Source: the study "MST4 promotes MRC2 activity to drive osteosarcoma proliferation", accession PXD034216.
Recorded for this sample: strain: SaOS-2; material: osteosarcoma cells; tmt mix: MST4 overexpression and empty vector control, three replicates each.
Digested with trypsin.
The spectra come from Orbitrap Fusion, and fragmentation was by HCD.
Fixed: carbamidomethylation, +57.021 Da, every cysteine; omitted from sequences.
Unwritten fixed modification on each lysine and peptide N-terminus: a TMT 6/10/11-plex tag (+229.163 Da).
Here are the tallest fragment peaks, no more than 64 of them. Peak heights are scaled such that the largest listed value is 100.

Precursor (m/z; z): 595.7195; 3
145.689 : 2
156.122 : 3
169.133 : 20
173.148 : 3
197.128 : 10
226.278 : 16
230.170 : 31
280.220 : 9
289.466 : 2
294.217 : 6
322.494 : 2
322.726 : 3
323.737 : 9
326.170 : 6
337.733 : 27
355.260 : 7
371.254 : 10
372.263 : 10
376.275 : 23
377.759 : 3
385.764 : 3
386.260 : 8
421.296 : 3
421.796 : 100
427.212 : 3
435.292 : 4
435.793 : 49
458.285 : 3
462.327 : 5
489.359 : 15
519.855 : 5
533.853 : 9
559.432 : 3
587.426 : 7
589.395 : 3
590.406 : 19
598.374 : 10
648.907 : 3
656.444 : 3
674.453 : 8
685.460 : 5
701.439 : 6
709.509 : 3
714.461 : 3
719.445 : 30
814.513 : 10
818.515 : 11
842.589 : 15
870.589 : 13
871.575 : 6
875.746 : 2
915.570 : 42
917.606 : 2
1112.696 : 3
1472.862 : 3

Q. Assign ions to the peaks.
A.
- y1 +K, 376.28
- y2 +L, 489.36
- y3 +T, 590.41
- y4 +E, 719.45
- y5 +V, 818.52
- y6 +P, 915.57
- y6²⁺, 458.29
- b1 +K, 587.43
- b1²⁺, 294.22
- b2 +S, 674.45
- b2²⁺, 337.73
- b3²⁺ +P, 386.26
- b4²⁺ +V, 435.79
- b6²⁺ +PV, 533.85
- b7²⁺ +E, 598.37
- y4-H2O, 701.44
- b2-H2O, 656.44
- a1, 559.43
- internal PV-CO, 169.13
- internal PV, 197.13
- internal PVE, 326.17
- whole tag, 230.17

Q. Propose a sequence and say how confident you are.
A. KSPVPVETLK [99%]

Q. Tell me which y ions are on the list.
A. y1, y2, y3, y4, y5 and y6.

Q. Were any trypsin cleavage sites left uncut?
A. 1 (after K1).

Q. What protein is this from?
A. Leucine-rich repeat flightless-interacting protein 1 (LRRFIP1, Q32MZ4), residues 580 to 589.

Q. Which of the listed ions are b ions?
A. b1, b2, b3, b4, b6 and b7.